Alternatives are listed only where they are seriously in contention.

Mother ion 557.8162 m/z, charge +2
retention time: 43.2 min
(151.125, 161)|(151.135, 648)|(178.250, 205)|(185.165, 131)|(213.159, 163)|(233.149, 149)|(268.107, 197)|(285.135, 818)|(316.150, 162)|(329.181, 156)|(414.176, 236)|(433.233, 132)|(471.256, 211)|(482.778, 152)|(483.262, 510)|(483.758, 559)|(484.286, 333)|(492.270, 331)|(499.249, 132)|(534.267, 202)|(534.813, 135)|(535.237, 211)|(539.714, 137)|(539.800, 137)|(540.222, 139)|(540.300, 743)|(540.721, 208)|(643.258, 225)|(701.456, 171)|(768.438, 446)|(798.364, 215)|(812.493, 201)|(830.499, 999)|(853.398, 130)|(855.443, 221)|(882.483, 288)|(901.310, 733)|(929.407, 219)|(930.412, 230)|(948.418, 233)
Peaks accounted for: 233.149 (y2 +TL), 701.456 (y6), 830.499 (y7 +E), 484.286 (y8²⁺ +H), 285.135 (b2 +FH), 414.176 (b3 +E), 768.438 (b6 +KLL), 882.483 (b7 +N), 492.270 (b8²⁺ +T), 329.181 (y3-H2O), 812.493 (y7-H2O), 433.233 (b7-NH3²⁺), 483.262 (b8-H2O²⁺), 483.758 (b8-NH3²⁺)
Sequences that fit:
- FHEKLLNTL, 99%
Elemental formula: C52H83N13O14; Calculated monoisotopic mass: 1113.6182 Da; Cleavages seen: 6 of 8; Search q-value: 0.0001; Protein match: Dual E2 ubiquitin-conjugating enzyme/E3 ubiquitin-protein ligase BIRC6 (BIRC6, Q9NR09)

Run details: The analysed material came from Homo sapiens. The sample: material: CD34-enriched hematopoietic progenitor cells from mobilized blood; clinical group: benign (no hematological malignancy); extract: HLA class I peptides (W6/32 immunoaffinity); method: nano-LC-MS/MS, Orbitrap Fusion Lumos, CID, positive. Enzyme field: none; sample not digested. Fragmentation: CID.